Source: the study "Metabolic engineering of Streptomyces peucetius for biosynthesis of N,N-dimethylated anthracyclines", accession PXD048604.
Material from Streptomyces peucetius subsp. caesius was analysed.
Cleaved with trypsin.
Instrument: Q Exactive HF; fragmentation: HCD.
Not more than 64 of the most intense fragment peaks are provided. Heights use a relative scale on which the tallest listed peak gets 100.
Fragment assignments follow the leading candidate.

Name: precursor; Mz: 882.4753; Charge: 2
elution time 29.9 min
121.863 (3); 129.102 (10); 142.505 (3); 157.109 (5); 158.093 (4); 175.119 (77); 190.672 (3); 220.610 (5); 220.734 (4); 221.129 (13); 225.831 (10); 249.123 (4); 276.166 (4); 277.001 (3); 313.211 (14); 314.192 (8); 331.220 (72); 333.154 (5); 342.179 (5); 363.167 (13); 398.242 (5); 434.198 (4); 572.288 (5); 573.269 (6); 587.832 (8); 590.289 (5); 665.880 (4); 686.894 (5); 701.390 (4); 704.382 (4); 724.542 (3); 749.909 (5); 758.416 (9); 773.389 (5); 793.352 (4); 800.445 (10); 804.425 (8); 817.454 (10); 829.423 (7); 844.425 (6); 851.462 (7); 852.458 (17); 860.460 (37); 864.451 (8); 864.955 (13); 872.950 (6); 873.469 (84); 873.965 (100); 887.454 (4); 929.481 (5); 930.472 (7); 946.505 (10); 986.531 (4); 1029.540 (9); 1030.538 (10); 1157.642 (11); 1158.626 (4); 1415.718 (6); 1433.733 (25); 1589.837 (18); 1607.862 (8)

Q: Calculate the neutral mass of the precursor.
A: 1762.936 Da [(m/z − 1.00728) × 2].

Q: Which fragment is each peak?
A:
157.109,y1-H2O
158.093,y1-NH3
175.119,y1
221.129,a2
249.123,b2
313.211,y2-H2O
314.192,y2-NH3
331.220,y2
333.154,int FNA
342.179,int NAGV
363.167,b3
434.198,b4
572.288,b6-H2O
573.269,b6-NH3
587.832,y10²⁺
590.289,b6
665.880,y12²⁺
701.390,y13²⁺
749.909,y14-NH3²⁺
758.416,y14²⁺
800.445,b8-NH3
817.454,b8
873.469,precursor-H2O²⁺
873.965,precursor-NH3²⁺
929.481,b9-NH3
930.472,y8-NH3
946.505,b9
1029.540,b10-H2O
1030.538,b10-NH3
1157.642,y10-NH3
1415.718,b14-H2O
1433.733,b14
1589.837,b15

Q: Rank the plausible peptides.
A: TFNAGVKVETATVDRR
Estimated confidence: 99%
Could also be: nothing close

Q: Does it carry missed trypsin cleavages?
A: Missed after K7 and R15; count 2.

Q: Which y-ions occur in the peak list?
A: y1, y2, y10, y12, y13 and y14.

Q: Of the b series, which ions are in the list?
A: b2, b3, b4, b6, b8, b9, b14 and b15.